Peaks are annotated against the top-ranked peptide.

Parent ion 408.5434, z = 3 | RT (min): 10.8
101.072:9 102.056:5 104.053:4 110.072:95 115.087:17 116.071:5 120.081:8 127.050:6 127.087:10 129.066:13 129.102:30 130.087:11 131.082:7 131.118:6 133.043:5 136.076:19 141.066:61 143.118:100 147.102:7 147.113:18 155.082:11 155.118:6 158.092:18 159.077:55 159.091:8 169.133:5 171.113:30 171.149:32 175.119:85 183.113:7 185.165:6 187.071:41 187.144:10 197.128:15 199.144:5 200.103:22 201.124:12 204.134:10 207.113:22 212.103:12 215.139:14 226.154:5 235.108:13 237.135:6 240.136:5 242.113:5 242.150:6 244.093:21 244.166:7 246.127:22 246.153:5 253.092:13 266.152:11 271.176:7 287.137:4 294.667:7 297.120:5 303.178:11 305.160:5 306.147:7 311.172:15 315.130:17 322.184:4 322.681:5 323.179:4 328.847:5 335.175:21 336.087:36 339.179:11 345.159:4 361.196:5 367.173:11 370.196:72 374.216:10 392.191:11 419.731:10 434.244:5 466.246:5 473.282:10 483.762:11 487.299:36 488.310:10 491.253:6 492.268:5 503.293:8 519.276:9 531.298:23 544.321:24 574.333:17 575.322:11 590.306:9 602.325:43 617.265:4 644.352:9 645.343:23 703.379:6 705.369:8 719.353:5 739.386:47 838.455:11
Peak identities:
ion	m/z
y1 +R	175.119
y2 +A	246.153
y3 +Q	374.216
y4 +L	487.299
y5 +D	602.325
y6 +H	739.386
y6²⁺	370.196
y7 +V	838.455
y7²⁺	419.731
y9²⁺ +GA	483.762
y10²⁺ +A	519.276
b2 +AD	187.071
b4 +AG	315.130
y1-NH3	158.092
b4-H2O	297.120
a2	159.077
a4	287.137
int AGA	200.103
int DAG	244.093
imm Q	101.072
imm H	110.072
Match: ADAGAVHDLQAR, 0.99
Modifications: none; Formula: C50H82N18O18; Precursor error: +2.4 ppm; Share of listed intensity explained: 39%; Bonds covered: 10 of 11; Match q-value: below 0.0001; Protein match: Uncharacterized protein (CHLRE_03g161550v5, A8IFZ1); Organism: Chlamydomonas reinhardtii; Neutral mass: 1222.608 Da

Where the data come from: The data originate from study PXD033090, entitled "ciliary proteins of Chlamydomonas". organism=Chlamydomonas reinhardtii. The protease used was trypsin. Data were collected with HCD fragmentation on Q Exactive HF.